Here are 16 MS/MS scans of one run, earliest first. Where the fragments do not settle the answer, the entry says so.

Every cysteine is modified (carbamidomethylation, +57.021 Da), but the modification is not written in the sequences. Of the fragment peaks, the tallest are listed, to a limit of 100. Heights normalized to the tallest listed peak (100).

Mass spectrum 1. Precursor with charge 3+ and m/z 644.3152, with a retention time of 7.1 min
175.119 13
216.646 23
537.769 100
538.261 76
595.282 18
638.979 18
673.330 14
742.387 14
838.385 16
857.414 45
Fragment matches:
537.769  y10^2
857.414  b7
595.282  y11^2
838.385  y15^2
742.387  b6
673.330  y6
175.119  y1
Possible sequences: {"VRQQTEDASRSPENSAR": "90%"}
Chemical formula: C75H127N29O31; Explained intensity: 65%; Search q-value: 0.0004; Measured neutral mass: 1929.924 Da

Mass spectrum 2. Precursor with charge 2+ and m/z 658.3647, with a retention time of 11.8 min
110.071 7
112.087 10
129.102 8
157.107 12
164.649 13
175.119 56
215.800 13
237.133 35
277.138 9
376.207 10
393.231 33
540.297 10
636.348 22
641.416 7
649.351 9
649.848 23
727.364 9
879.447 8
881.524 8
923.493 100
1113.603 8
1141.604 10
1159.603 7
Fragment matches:
923.493  y9
175.119  y1
237.133  b2
393.231  b3
649.848  precursor-NH3^2
157.107  y1-H2O
112.087  imm. R-NH3
540.297  y10^2
1141.604  b11
376.207  b3-NH3
649.351  precursor-H2O^2
727.364  y7
1113.603  a11
110.071  imm. H
Possible sequences: {"VHRPVPTPAGER": "90%"}
Chemical formula: C57H94N20O16; Explained intensity: 78%; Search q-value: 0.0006; Measured neutral mass: 1314.715 Da

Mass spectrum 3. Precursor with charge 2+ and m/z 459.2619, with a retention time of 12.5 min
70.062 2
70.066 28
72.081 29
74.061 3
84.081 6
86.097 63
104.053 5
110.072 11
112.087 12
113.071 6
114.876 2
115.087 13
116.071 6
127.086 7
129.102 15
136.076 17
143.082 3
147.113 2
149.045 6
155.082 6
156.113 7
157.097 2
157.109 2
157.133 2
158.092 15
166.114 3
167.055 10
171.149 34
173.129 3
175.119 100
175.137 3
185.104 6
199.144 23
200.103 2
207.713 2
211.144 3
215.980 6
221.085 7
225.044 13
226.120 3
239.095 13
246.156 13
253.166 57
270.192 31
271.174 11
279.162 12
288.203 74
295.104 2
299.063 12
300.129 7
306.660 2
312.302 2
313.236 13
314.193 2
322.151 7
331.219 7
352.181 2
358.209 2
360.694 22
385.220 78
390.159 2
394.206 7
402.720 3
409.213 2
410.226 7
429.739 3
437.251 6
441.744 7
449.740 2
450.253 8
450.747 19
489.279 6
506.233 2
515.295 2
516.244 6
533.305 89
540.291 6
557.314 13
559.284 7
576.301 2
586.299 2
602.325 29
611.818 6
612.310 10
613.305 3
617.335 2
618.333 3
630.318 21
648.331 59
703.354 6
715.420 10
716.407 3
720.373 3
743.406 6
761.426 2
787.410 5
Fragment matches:
175.119  y1
533.305  y5
385.220  b3
288.203  y2
86.097  imm. L/I
648.331  y6
253.166  b2-NH3
270.192  b2
602.325  a6
630.318  b6
450.747  precursor-NH3^2
158.092  y1-NH3
112.087  imm. R-NH3
271.174  y2-NH3
612.310  b6-H2O
450.253  precursor-H2O^2
743.406  b7
358.209  y3-NH3
157.109  y1-H2O
515.295  y5-H2O
306.660  b6-H2O^2
Possible sequences: {"RLDASSLR": "50%", "RDLASSLR": "25%"}
Measured neutral mass: 916.509 Da

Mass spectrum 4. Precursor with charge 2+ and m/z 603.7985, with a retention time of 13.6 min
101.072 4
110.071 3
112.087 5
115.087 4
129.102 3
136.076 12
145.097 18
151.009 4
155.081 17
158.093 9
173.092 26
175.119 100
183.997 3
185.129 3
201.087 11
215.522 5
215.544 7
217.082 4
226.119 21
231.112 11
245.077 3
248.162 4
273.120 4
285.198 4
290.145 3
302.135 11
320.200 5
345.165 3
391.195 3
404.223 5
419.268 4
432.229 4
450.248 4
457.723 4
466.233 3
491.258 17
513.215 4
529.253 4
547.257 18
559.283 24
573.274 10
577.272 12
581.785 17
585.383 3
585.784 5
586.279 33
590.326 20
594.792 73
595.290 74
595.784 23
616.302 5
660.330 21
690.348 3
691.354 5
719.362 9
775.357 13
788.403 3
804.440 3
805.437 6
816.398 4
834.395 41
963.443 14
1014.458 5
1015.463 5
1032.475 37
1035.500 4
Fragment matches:
175.119  y1
595.290  precursor-NH3^2
594.792  precursor-H2O^2
1032.475  b9
173.092  internal AT
559.283  y5
660.330  y6
547.257  b4
145.097  internal AT-CO
155.081  internal AT-H2O
775.357  y7
158.093  y1-NH3
1015.463  b9-H2O M+1
1014.458  b9-H2O
112.087  imm. R-NH3
217.082  internal DT
432.229  b3
457.723  y8-NH3^2
816.398  b7
273.120  y2-NH3
529.253  b4-H2O
101.072  a1
788.403  a7
466.233  y8^2
290.145  y2
391.195  y3
Possible sequences: {"QFRDTPATDR": "99%"}
Chemical formula: C50H79N17O18; Explained intensity: 57%; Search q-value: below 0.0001; Measured neutral mass: 1205.582 Da

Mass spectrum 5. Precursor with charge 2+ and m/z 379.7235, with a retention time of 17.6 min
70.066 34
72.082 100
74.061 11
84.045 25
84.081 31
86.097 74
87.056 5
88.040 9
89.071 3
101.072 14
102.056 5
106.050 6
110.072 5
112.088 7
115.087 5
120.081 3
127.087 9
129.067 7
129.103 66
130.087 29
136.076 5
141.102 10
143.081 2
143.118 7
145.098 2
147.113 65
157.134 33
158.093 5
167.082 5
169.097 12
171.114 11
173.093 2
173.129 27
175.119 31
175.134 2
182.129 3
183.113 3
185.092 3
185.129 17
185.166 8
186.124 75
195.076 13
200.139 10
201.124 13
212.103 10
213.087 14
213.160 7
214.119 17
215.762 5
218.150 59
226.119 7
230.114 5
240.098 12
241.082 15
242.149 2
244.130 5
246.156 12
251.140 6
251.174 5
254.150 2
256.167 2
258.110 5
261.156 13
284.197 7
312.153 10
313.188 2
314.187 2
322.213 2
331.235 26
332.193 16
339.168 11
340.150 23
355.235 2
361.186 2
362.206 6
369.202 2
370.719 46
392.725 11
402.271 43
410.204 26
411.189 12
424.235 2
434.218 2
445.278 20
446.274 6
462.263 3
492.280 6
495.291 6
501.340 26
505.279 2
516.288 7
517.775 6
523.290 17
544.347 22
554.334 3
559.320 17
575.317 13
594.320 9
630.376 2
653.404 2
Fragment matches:
72.082  imm. V
86.097  imm. L/I
129.103  y1-H2O
147.113  y1
218.150  y2
370.719  precursor-H2O^2
402.271  y4
157.134  internal AL-CO
84.081  imm. K-NH3
130.087  y1-NH3
410.204  b4-H2O
331.235  y3
501.340  y5
84.045  imm. E-H2O
340.150  b3-NH3
523.290  b5-H2O
185.129  internal AL
241.082  b2-NH3
101.072  a1
201.124  y2-NH3
240.098  b2-H2O
411.189  b4-NH3
339.168  b3-H2O
171.114  internal VA
200.139  y2-H2O
594.320  b6-H2O
143.118  internal VA-CO
284.197  internal VAL
258.110  b2
230.114  a2
102.056  imm. E
251.174  y5^2
256.167  internal ALA
355.235  internal VALA
630.376  y6
Possible sequences: {"QEVALAK": "99%"}
Chemical formula: C33H59N9O11; Explained intensity: 59%; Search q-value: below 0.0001; Measured neutral mass: 757.432 Da
Likely interfering peptide: NVVLANK (2+, m/z 379.23): b2 214.119, y2 261.156, b3 313.188, y3 332.193, y4 445.278, y5 544.347

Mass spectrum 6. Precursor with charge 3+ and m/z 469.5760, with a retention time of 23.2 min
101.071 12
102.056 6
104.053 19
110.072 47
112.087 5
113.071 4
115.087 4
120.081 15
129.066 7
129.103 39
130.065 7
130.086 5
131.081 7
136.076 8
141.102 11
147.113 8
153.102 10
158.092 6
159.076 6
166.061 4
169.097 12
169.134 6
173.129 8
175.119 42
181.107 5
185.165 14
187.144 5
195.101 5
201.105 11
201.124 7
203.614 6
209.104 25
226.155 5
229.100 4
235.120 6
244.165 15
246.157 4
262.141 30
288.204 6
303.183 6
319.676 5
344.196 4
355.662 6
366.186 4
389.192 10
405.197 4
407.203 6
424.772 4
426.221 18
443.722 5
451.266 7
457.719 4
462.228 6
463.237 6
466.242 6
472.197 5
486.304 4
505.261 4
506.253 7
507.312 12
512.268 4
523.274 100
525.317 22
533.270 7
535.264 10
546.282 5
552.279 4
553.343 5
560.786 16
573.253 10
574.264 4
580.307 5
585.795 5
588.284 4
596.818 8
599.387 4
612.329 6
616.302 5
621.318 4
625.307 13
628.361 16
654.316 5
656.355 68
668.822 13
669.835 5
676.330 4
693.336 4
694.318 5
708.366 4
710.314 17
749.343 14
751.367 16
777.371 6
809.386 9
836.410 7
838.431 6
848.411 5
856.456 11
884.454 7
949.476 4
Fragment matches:
523.274  y5
656.355  b6
110.072  imm. H
175.119  y1
262.141  y5^2
525.317  b5
104.053  imm. M
426.221  y4
628.361  a6
751.367  y7
856.456  a8
884.454  b8
158.092  y1-NH3
654.316  y6
319.676  b6-H2O^2
112.087  imm. R-NH3
Possible sequences: {"RPAVTMPMPGGHR": "99%"}
Chemical formula: C59H99N21O15S2; Explained intensity: 40%; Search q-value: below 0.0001; Measured neutral mass: 1405.706 Da

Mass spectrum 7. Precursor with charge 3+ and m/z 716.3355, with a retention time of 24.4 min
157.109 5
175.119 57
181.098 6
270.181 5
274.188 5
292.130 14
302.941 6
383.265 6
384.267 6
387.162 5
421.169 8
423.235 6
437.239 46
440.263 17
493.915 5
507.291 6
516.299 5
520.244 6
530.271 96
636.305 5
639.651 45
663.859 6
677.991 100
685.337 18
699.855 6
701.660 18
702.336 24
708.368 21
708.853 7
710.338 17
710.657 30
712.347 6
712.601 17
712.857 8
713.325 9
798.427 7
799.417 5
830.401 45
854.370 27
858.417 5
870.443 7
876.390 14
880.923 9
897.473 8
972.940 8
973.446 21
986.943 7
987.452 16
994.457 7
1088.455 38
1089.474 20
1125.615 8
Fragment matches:
677.991  y19^3
530.271  y10^2
175.119  y1
437.239  y8^2
830.401  y16^2
639.651  y18^3
1088.455  b10
710.657  precursor-NH3^3
854.370  b16^2
973.446  b9
440.263  y4
710.338  precursor-H2O^3
987.452  b19^2 M+1
876.390  b8
292.130  internal GAY
713.325  b7
880.923  y17^2
986.943  b19^2
423.235  y4-NH3
636.305  y12^2
157.109  y1-H2O
387.162  b3
Possible sequences: {"DDRTPGAYPDADRGGYPPAR": "90%"}
Chemical formula: C91H135N29O32; Explained intensity: 70%; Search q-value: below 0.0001; Measured neutral mass: 2145.985 Da

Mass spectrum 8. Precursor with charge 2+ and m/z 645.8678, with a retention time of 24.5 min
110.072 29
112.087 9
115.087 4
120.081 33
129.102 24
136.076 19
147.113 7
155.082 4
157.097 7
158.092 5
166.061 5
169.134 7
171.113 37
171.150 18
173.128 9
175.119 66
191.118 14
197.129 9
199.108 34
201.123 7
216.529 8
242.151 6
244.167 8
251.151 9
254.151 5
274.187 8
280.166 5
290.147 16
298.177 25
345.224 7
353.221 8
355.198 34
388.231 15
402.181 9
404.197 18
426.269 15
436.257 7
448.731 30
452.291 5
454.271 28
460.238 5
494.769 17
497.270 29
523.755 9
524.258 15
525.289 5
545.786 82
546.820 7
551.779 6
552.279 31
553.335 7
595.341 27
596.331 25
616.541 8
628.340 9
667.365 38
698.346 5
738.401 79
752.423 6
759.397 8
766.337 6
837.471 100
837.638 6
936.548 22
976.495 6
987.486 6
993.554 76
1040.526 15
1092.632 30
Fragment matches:
837.471  y9
738.401  y8
993.554  y11
175.119  y1
667.365  y7
171.113  a2
199.108  b2
355.198  b4
1092.632  y12
110.072  imm. H
454.271  b5
595.341  y13^2
596.331  y6
298.177  b3
129.102  internal VG-CO
936.548  y10
388.231  y4
426.269  a5
112.087  imm. R-NH3
197.129  internal PV
353.221  internal PVGV
274.187  y2
436.257  b5-H2O
169.134  internal PV-CO
157.097  internal VG
546.820  y12^2
553.335  b6
242.151  internal VAA
280.166  b3-H2O
525.289  y5
158.092  y1-NH3
452.291  internal PVGVV
254.151  internal PVG
Possible sequences: {"TPVGVVAAAHGGVR": "99%"}
Chemical formula: C56H95N19O16; Explained intensity: 62%; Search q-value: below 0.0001; Measured neutral mass: 1289.721 Da

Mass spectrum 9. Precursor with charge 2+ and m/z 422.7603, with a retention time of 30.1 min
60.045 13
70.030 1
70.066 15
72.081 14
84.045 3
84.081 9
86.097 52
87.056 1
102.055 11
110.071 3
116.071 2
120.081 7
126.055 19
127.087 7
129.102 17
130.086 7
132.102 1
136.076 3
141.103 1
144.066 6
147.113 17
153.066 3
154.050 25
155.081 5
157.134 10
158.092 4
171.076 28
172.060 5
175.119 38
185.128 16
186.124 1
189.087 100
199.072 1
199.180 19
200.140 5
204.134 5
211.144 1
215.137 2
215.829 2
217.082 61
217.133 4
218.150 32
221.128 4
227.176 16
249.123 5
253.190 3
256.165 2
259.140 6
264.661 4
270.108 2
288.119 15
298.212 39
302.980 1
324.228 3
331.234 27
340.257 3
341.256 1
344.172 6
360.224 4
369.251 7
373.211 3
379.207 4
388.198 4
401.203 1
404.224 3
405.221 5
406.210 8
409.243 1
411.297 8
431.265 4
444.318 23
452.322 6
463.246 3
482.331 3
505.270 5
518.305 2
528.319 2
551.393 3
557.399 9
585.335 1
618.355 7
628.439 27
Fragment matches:
189.087  a2
217.082  b2
86.097  imm. L/I
298.212  internal AII
218.150  y2
331.234  y3
628.439  y6
444.318  y4
129.102  y1-H2O
147.113  y1
185.128  internal AI
288.119  b3
60.045  a1
102.055  imm. E
157.134  internal AI-CO
84.081  imm. K-NH3
557.399  y5
411.297  internal AIII
130.086  y1-NH3
200.140  y2-H2O
84.045  imm. E-H2O
373.211  a4
270.108  b3-H2O
401.203  b4
199.072  b2-H2O
Possible sequences: {"SEAIIIAK": "99%"}
Chemical formula: C38H69N9O12; Explained intensity: 60%; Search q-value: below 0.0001; Measured neutral mass: 843.506 Da
Likely interfering peptide: LIITGATR (2+, m/z 422.77): y1 175.119, b2 227.176, b3 340.257, y4 404.224, y5 505.270, y6 618.355

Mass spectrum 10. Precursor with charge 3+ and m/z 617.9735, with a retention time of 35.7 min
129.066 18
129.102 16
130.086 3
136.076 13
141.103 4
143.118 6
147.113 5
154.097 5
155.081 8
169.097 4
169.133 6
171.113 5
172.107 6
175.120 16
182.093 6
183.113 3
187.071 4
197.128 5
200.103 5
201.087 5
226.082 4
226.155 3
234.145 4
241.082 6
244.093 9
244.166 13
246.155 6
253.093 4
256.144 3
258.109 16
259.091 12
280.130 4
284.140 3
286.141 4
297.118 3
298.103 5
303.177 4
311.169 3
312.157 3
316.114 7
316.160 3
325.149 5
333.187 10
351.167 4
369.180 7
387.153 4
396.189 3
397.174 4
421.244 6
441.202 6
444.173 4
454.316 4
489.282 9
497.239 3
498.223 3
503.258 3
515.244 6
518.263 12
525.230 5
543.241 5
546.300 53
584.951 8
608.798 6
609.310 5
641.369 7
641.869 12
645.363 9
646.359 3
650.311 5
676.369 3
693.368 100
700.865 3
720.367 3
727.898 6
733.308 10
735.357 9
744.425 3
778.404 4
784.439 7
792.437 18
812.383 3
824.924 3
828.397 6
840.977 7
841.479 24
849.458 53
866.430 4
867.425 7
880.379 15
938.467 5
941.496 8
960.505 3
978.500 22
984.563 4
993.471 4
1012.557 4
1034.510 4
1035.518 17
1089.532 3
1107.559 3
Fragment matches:
129.102  y1-H2O
244.166  y2
136.076  imm. Y
735.357  y11^2
584.951  y13^3
169.133  a2
828.397  y12^2
650.311  y5
609.310  y9^2
197.128  b2
147.113  y1
778.404  y6
226.155  y2-H2O
130.086  y1-NH3
503.258  y4-H2O
Possible sequences: {"VPWHDLYYKENYPK": "90%"}
Chemical formula: C90H122N20O23; Explained intensity: 13%; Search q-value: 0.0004; Measured neutral mass: 1850.899 Da

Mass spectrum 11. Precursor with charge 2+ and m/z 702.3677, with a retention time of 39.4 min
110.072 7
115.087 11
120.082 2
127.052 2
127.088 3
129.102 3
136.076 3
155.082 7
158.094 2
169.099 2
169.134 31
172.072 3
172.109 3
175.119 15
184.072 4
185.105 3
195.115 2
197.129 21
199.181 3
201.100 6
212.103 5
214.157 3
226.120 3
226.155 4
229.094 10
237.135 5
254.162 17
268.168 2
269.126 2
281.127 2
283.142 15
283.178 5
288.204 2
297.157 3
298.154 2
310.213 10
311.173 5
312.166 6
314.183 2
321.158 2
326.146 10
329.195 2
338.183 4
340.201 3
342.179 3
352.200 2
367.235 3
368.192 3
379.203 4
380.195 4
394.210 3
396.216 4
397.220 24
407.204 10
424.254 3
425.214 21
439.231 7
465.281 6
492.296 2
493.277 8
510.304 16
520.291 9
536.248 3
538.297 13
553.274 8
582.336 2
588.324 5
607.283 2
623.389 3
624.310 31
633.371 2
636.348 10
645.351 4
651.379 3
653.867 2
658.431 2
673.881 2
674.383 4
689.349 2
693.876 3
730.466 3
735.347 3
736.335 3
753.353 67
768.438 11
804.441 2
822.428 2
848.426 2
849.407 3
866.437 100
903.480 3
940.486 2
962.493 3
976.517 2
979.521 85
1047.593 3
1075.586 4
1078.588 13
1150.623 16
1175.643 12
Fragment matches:
866.437  y7
979.521  y8
753.353  y6
169.134  internal PV-CO
624.310  y5
397.220  a6
425.214  b6
197.129  internal PV
510.304  a7
175.119  y1
1078.588  y9
538.297  b7
1175.643  y10
229.094  b4
636.348  y12-H2O^2
310.213  internal PVL
407.204  b6-H2O
326.146  b5
520.291  b7-H2O
553.274  y4
155.082  internal GP
439.231  y3
201.100  a4
311.173  internal GGPV
588.324  y10^2
212.103  internal GGP
645.351  y12^2
338.183  y2
136.076  imm. Y
849.407  y7-NH3
367.235  internal GPVL
623.389  a8
172.072  b3
127.088  internal GP-CO
651.379  b8
735.347  y6-H2O
962.493  y8-NH3
536.248  y4-NH3
158.094  y1-NH3
633.371  b8-H2O
607.283  y5-NH3
848.426  y7-H2O
321.158  y2-NH3
269.126  internal GGGP
Possible sequences: {"GGGGPVLIEANTYR": "99%"}
Chemical formula: C61H98N18O20; Explained intensity: 73%; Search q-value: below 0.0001; Measured neutral mass: 1402.721 Da

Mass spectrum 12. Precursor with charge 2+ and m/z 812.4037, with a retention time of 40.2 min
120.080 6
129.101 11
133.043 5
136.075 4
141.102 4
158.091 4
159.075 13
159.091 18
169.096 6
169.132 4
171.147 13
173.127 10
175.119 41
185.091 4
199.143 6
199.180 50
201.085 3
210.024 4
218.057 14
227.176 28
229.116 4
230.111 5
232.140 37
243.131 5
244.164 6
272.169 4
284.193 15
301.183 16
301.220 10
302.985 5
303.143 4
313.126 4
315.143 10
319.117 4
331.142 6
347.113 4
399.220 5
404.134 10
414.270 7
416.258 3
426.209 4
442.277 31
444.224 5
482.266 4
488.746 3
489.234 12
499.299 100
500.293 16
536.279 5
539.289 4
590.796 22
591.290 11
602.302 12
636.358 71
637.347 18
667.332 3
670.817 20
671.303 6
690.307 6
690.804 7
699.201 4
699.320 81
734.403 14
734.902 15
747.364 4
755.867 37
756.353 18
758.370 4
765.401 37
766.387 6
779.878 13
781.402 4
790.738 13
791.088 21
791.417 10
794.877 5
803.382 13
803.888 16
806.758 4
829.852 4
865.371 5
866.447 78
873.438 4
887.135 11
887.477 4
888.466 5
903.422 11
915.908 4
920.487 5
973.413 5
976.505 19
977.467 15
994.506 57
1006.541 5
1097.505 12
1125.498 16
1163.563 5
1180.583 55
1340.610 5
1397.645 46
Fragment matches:
499.299  y5
699.320  y12^2
866.447  y8
636.358  y6
994.506  y9
1180.583  y10
199.180  a2
1397.645  y12
175.119  y1
232.140  y2
755.867  y13^2
765.401  y7
442.277  y4
227.176  b2
590.796  y10^2
670.817  y11^2
976.505  y9-H2O
159.091  imm. W
803.888  precursor-NH3^2
1125.498  b9
977.467  y9-NH3
284.193  b3
218.057  internal GC
315.143  internal WQ
690.804  y12-NH3^2
690.307  y12-H2O^2
331.142  internal LGC
1163.563  y10-NH3
444.224  b4
230.111  internal QT
1340.610  y11
133.043  imm. C(cam)
758.370  b6
482.266  y5-NH3
158.091  y1-NH3
488.746  y9-H2O^2
Possible sequences: {"LLGCWQTEHGPLGR": "99%"}
Chemical formula: C71H110N22O20S; Explained intensity: 67%; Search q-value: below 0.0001; Measured neutral mass: 1622.793 Da

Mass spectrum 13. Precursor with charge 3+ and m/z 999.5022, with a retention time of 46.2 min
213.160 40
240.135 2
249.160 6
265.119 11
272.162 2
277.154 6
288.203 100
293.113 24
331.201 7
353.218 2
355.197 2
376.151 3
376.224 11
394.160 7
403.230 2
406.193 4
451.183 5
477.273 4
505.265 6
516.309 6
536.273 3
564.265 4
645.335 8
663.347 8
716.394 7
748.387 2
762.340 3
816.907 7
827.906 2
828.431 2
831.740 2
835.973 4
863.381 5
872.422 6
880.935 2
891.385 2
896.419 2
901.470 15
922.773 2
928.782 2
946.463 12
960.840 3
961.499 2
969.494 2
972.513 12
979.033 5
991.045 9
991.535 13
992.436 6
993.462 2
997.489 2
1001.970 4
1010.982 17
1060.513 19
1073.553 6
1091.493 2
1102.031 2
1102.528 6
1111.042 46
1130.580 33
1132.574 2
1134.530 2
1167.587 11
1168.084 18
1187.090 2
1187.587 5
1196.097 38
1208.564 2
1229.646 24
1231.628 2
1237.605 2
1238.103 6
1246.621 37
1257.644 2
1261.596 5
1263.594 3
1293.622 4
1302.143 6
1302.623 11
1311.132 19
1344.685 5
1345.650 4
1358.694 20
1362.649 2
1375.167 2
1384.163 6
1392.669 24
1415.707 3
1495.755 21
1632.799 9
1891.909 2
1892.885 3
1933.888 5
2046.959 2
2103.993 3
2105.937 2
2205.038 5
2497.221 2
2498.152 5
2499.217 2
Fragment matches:
288.203  y2
1111.042  y20^2
213.160  b2
1196.097  y22^2
1246.621  y23^2
1130.580  y11
293.113  internal YE
1229.646  y12
1392.669  y25^2
1495.755  y14
1358.694  y13
1060.513  y19^2
1311.132  y24^2
1168.084  y21^2 M+1
1010.982  y18^2
901.470  y8
946.463  y17^2
972.513  y9
265.119  internal YE-CO
1302.623  y24-NH3^2
1167.587  y21^2
376.224  b3
1632.799  y15
394.160  internal YET
816.907  y15^2
716.394  y6
249.160  internal LY-CO
1302.143  y24-H2O^2
872.422  y16-NH3^2
516.309  y4
1102.528  y20-NH3^2
277.154  internal LY
1238.103  y23-NH3^2
1073.553  y10
1384.163  y25-NH3^2
505.265  b4
1187.587  y22-NH3^2
451.183  internal YETG
477.273  a4
1001.970  y18-H2O^2
376.151  internal YET-H2O
928.782  y25^3
403.230  y3
748.387  y14^2
1891.909  y17
1187.090  y22-H2O^2
1102.031  y20-H2O^2
880.935  y16^2
1237.605  y23-H2O^2
272.162  internal TGI
Possible sequences: {"VLYETGITVEMQHHEVGTAGQAEIDIR": "99%"}
Chemical formula: C129H206N36O44S; Explained intensity: 79%; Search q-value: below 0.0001; Measured neutral mass: 2995.485 Da

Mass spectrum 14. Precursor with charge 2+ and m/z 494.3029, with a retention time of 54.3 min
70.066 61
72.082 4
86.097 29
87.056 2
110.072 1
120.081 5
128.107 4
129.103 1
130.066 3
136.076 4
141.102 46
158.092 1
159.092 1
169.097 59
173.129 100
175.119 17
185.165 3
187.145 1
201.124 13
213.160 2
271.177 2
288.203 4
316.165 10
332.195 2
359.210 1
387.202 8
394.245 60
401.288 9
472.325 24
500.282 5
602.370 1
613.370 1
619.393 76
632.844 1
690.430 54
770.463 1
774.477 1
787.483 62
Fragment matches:
173.129  a2
619.393  y5
787.483  y7
70.066  imm. P
394.245  y7^2
169.097  internal PA
690.430  y6
141.102  internal PA-CO
86.097  imm. L/I
472.325  y4
175.119  y1
201.124  b2
316.165  internal PAF
401.288  y3
387.202  internal PAFA
120.081  imm. F
288.203  y2
271.177  y2-NH3
332.195  internal FAI
770.463  y7-NH3
158.092  y1-NH3
613.370  internal PAFAIL
602.370  y5-NH3
Possible sequences: {"SIPAFAILR": "99%"}
Chemical formula: C47H78N12O11; Explained intensity: 95%; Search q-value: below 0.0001; Measured neutral mass: 986.591 Da

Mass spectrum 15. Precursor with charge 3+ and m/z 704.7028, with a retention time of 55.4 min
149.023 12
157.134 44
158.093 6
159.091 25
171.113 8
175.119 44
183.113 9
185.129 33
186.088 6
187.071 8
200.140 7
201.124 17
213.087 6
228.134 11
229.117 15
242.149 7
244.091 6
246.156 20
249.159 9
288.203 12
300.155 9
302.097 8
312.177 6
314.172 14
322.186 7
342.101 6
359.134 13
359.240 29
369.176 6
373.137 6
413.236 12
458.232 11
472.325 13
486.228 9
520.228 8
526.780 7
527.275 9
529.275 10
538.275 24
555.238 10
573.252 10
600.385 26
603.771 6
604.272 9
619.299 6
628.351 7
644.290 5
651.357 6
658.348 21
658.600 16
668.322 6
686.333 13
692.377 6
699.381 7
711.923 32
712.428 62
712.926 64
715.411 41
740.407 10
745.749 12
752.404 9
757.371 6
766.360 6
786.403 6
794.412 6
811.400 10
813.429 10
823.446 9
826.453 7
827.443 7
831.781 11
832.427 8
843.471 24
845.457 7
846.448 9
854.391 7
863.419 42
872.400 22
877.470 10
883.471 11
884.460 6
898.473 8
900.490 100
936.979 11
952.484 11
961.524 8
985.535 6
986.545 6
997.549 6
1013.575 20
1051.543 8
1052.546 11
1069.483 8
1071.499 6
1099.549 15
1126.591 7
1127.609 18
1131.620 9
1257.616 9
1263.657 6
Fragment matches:
900.490  y8
175.119  y1
157.134  a2
715.411  y6
185.129  b2
359.240  y3
600.385  y5
843.471  y7
872.400  b9
1013.575  y9
1127.609  y10
472.325  y4
686.333  b7
288.203  y2
413.236  y7-H2O^2
883.471  y8-NH3
555.238  b6-H2O
573.252  b6
300.155  b3
302.097  internal DGE
854.391  b9-H2O
244.091  internal ADG
373.137  internal ADGE
158.093  y1-NH3
668.322  b7-H2O
757.371  b8
Possible sequences: {"IADGESLADLNLGQDQIALR": "99%"}
Chemical formula: C89H150N26O33; Explained intensity: 39%; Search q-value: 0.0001; Measured neutral mass: 2111.087 Da

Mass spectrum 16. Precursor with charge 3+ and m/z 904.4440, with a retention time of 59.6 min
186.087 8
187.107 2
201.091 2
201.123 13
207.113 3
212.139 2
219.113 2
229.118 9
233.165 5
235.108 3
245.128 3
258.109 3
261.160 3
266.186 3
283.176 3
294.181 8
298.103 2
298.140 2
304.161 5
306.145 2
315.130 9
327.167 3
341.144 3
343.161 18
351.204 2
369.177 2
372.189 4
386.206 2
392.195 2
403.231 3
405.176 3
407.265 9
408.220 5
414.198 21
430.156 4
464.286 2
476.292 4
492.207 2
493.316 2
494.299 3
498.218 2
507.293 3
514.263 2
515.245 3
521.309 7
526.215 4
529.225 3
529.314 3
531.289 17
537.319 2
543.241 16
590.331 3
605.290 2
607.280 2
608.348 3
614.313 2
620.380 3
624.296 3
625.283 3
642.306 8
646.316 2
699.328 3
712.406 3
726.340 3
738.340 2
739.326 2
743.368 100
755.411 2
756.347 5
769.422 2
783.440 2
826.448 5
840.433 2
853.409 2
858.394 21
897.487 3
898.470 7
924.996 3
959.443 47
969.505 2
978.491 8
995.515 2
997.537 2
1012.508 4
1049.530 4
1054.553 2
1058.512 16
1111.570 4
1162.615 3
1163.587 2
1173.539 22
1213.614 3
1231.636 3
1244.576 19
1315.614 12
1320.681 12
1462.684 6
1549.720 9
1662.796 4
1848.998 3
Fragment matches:
743.368  y6
959.443  y8
1173.539  y10
414.198  b4
858.394  y7
1244.576  y11
343.161  b3
531.289  y4
543.241  b5
1058.512  y9
201.123  a2
1315.614  y12
229.118  b2
315.130  internal NAE
1549.720  y14
407.265  internal PPVL
642.306  b6
978.491  y18^2
294.181  internal PPV
186.087  internal NA
1462.684  y13
756.347  b8
304.161  y2
526.215  b5-NH3
1049.530  b11
372.189  y6^2
1662.796  y15
403.231  y3
625.283  b6-NH3
494.299  internal PPVLS
515.245  a5
1162.615  b12
258.109  internal AAD
699.328  b7
341.144  internal PDQ
1231.636  b13-H2O
726.340  y6-NH3
235.108  internal SF
624.296  b6-H2O
405.176  internal FAAD
207.113  internal SF-CO
219.113  internal FA
306.145  internal SFA
646.316  y5
514.263  y4-NH3
739.326  b8-NH3
386.206  y3-NH3
614.313  a6
351.204  internal GPPV
853.409  b9
738.340  b8-H2O
Possible sequences: {"DINAEVGGPPVLSFAADVTDPDQVER": "99%"}
Chemical formula: C117H183N31O43; Explained intensity: 76%; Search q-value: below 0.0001; Measured neutral mass: 2710.310 Da

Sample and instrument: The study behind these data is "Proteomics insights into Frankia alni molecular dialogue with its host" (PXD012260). Origin (species): Frankia alni ACN14a. Proteomic profiling of the nitrogen-fixing actinobacterium Frankia alni ACN14a to define proteins involved in its molecular dialogue with its actinorhizal plant host. The sample: strain: ACN14a. The enzyme used for digestion was trypsin. Spectra were acquired on Q Exactive.